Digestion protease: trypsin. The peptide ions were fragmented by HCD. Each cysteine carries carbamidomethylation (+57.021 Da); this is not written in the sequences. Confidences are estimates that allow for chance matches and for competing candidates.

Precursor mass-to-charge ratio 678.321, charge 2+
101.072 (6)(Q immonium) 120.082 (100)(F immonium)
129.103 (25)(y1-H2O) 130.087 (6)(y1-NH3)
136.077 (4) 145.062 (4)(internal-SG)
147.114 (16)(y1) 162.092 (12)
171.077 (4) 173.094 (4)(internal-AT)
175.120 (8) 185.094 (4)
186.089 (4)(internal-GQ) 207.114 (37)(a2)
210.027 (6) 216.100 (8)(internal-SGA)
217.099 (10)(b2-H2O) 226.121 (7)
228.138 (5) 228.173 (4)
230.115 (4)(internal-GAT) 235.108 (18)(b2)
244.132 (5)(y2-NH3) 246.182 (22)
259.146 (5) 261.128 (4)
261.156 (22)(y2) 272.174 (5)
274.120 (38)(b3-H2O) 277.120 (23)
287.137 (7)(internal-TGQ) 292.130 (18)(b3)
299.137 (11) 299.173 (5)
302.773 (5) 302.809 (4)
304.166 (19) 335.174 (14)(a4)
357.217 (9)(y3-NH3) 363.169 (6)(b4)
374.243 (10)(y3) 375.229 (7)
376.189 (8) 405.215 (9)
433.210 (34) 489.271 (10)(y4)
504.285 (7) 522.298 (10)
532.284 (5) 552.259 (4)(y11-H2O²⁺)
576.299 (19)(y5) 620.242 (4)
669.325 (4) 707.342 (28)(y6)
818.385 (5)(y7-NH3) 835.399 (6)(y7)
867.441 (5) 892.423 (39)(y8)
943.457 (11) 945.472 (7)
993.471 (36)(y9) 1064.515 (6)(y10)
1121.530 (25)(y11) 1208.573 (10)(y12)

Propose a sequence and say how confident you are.
FSGATGQMSDLNK, very strong